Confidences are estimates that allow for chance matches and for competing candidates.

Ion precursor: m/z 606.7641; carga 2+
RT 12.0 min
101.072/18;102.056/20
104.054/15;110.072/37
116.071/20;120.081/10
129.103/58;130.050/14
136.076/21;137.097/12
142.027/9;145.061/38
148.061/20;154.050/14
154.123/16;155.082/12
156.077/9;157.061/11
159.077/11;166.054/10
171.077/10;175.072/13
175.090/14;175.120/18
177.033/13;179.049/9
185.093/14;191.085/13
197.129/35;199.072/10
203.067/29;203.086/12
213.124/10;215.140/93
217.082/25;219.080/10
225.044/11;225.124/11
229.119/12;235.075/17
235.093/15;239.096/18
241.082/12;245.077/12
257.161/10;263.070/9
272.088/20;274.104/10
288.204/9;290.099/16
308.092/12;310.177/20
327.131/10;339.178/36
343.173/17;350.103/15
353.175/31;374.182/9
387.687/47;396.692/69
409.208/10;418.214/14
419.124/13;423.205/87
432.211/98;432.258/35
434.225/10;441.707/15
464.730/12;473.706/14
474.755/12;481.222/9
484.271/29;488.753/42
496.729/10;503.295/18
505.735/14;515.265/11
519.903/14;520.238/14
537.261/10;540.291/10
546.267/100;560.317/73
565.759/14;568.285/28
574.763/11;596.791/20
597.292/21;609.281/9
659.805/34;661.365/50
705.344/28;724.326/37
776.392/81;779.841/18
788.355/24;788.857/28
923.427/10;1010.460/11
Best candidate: SDSM(+15.99)DTGAGSIR (99%)
Formula: C45H77N15O22S; Precursor error: +4.0 ppm; Backbone bonds with an ion: 9 of 11; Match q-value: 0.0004; Taxon: Mus musculus; Order not shown by the fragments: S1-D2, G9-S10
Annotation: 104.054 = imm(M) | 175.072 = a2 | 175.120 = y1 | 203.067 = b2 | 272.088 = b3-H2O | 288.204 = y2 | 290.099 = b3 | 419.124 = b4-H2O | 432.258 = y4 | 496.729 = y10-H2O 2+ | 503.295 = y5 | 505.735 = y10 2+ | 560.317 = y6 | 574.763 = prec-CH4SO 2+ | 661.365 = y7 | 776.392 = y8 | 923.427 = y9 | 1010.460 = y10

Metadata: Sample source (organism): Mus musculus. There was no protease digestion in this experiment. Fragmentation mode: HCD.